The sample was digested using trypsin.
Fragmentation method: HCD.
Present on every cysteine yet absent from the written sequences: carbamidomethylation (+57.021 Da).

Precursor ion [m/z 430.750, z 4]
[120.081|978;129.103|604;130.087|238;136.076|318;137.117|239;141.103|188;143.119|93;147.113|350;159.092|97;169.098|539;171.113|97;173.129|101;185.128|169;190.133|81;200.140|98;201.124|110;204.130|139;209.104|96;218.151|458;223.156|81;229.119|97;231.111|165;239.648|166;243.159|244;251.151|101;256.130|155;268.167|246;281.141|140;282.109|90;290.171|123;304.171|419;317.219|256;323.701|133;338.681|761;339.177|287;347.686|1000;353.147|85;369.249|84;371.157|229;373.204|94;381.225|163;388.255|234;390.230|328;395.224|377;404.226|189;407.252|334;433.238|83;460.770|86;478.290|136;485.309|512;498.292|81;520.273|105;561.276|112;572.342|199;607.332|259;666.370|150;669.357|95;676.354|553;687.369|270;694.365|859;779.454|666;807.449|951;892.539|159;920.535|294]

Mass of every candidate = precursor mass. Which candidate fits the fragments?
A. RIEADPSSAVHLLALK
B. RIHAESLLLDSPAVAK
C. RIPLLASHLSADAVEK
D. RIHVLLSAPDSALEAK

RIHAESLLLDSPAVAK, listed as B. In terms of matched b and y ions, the counts are 1 for A, 20 for B, 1 for C and 4 for D.

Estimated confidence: almost certain
Identified fragments: 347.686 (b(6)++) | 807.449 (b(7)) | 694.365 (b(6)) | 338.681 (b(6)-H2O++) | 779.454 (a(7)) | 129.103 (y(1)-H2O) | 676.354 (b(6)-H2O) | 169.098 (internal-PA) | 485.309 (y(5)) | 218.151 (y(2)) | 304.171 (b(5)++) | 395.224 (b(7)-H2O++) | 147.113 (y(1)) | 407.252 (b(3)) | 390.230 (b(3)-NH3) | 920.535 (b(8)) | 339.177 (b(6)-NH3++) | 687.369 (y(7)) | 607.332 (b(5)) | 317.219 (y(3)) | 268.167 (internal-PAV) | 243.159 (y(5)++) | 130.087 (y(1)-NH3) | 388.255 (y(4)) | 371.157 (internal-DSPA) | 572.342 (y(6)) | 404.226 (b(7)++) | 141.103 (internal-PA-CO) | 239.648 (b(4)++) | 892.539 (a(8)) | 256.130 (internal-SPA) | 666.370 (a(6)) | 204.130 (b(3)++) | 478.290 (b(4)) | 201.124 (y(2)-NH3) | 251.151 (internal-IH) | 200.140 (y(2)-H2O) | 171.113 (internal-AV) | 229.119 (internal-LD) | 209.104 (internal-HA) | 669.357 (y(7)-H2O) | 143.119 (internal-AV-CO) | 460.770 (b(8)++) | 223.156 (internal-IH-CO)